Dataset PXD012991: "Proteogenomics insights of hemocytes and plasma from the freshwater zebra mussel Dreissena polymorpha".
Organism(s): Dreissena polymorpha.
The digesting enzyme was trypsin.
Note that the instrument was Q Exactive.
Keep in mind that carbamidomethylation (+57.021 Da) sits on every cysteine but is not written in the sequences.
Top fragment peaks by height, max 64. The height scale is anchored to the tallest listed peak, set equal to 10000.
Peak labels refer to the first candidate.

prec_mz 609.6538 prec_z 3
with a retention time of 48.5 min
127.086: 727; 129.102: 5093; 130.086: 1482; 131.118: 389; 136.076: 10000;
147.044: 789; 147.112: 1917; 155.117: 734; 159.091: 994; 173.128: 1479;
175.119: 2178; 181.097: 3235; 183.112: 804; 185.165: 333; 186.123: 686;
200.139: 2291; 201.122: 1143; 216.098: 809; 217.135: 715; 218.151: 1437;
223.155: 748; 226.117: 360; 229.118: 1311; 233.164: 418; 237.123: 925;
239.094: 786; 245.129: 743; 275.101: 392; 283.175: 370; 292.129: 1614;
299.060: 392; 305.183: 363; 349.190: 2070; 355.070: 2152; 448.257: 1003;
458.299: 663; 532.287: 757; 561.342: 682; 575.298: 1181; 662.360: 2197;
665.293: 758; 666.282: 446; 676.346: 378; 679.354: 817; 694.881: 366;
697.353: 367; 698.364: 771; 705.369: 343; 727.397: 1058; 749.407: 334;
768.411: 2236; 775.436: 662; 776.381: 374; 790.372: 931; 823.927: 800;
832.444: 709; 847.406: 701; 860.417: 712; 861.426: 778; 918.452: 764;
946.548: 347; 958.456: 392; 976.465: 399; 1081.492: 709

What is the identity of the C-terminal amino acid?
Lysine [K].

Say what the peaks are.
147.112 -> y1+ +K, 218.151 -> y2+ +A, 349.190 -> y3+ +M, 448.257 -> y4+ +V, 561.342 -> y5+ +L, 694.881 -> y12++, 768.411 -> y13++ +F, 832.444 -> y14++ +Q, 292.129 -> b2+ +YQ, 1081.492 -> b8+, 129.102 -> y1-H2O+, 130.086 -> y1-NH3+, 200.139 -> y2-H2O+, 201.122 -> y2-NH3+, 823.927 -> y14-NH3++, 275.101 -> b2-NH3+, 136.076 -> Y immonium

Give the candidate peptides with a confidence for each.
{"YQFLREEDGKLVMAK": "99%"}

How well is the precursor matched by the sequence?
The m/z calculates to 609.6538, so the error is 0.0 ppm.

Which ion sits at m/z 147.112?
The annotation at m/z 147.112 is y1+, which stands for the last residue (K), charge 1+.

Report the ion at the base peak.
The identity of the m/z 136.076 peak is Y immonium: the immonium ion of tyrosine.